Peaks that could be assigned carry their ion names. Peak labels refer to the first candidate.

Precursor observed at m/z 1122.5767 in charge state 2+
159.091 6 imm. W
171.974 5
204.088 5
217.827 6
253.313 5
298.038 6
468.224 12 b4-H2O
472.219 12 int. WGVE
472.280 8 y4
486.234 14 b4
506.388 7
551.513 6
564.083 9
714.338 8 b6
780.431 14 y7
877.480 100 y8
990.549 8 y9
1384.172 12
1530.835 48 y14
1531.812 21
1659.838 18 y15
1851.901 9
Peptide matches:
  EIWGVEPSDLQIPPPNLPKD [very likely]
Mods: none
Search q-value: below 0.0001
Measured neutral mass: 2243.139 Da
Order not fixed by the main ion series: E1-G4, P7-Q11, P14-N16, L17-D20

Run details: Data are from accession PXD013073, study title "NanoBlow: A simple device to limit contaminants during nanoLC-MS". This sample is of Mus musculus origin. Conditions of this sample: material: brain tryptic digest; dose: 100 ng peptide injected. Protease for the digest: trypsin. Spectra from Q Exactive, fragmentation method HCD.